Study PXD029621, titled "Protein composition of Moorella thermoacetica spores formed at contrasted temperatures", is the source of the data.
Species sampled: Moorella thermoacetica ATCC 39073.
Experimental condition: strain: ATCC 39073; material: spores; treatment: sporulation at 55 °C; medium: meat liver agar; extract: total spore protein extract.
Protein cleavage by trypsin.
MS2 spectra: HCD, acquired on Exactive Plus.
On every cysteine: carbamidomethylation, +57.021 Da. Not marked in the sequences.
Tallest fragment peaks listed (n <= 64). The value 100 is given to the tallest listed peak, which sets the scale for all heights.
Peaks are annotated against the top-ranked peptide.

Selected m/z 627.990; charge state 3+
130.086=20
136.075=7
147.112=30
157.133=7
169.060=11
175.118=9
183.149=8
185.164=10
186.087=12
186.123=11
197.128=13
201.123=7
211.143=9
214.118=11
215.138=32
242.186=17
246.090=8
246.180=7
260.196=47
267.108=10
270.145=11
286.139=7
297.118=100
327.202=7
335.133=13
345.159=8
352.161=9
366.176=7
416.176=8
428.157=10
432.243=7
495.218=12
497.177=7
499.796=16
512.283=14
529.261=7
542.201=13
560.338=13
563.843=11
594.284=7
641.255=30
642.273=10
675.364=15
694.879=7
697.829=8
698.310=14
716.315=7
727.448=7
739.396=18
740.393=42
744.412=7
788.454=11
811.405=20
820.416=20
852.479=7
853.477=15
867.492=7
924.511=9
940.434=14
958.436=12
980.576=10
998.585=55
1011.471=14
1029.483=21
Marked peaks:
147.112  y1 +K
246.180  y2 +V
512.283  y4 +HE
740.393  y6 +VE
853.477  y7 +I
924.511  y8 +A
820.416  y14^2
716.315  b6
958.436  b8 +LE
1029.483  b9 +A
130.086  y1-NH3
698.310  b6-H2O
940.434  b8-H2O
1011.471  b9-H2O
215.138  a2
366.176  VEH internal
495.218  VEHE internal
Top candidate: EISDRDLEAIVEHEVK (prob. 0.99)
PTMs: none | Chemical formula: C80H132N22O30 | Monoisotopic mass: 1880.9480 Da | Bond coverage: 8 of 15 | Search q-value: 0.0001 | Measured neutral mass: 1880.948 Da | Order not fixed by the main ion series: E1-I2, S3-D6, L7-E8, V11-E12, H13-E14